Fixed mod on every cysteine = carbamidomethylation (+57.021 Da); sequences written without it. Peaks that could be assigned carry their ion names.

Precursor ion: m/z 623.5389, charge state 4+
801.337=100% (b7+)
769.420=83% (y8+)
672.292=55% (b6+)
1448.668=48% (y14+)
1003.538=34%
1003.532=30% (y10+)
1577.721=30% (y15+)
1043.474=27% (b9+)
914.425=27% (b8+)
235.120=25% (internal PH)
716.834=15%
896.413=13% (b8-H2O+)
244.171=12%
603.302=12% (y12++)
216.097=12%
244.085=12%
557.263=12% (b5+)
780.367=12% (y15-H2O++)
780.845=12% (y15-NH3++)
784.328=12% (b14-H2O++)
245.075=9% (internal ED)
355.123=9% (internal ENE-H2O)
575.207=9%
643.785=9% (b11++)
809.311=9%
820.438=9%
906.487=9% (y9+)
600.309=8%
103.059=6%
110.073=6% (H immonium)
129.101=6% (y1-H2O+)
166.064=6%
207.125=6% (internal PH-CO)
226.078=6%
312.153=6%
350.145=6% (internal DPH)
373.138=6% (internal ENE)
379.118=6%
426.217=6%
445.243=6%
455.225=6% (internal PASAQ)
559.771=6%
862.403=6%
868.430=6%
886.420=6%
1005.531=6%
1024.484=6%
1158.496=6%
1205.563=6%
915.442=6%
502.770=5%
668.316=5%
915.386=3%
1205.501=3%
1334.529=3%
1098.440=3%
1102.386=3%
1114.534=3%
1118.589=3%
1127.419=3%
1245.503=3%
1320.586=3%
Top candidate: RDVGEDELENESDPHPASAQAPK
Certainty: strong, 90%
Other contenders: -
PTMs: none
Matched intensity: 69%
Cleavages seen: 9 of 22
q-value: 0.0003
Protein match: Late embryogenesis abundant protein D-34-like isoform X1 (LOC101495601, A0A1S3DX03)
Position in protein: 120-142
Measured neutral mass: 2490.126 Da
Residues whose order the peaks leave open: R1-E5, N10-E11, S12-D13, P16-K23

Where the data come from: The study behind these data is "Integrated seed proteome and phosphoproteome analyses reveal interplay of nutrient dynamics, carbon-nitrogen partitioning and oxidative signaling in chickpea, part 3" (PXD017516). The origin of the sample is Cicer arietinum. Proteins were cut into peptides with trypsin. Which instrument? TripleTOF 6600.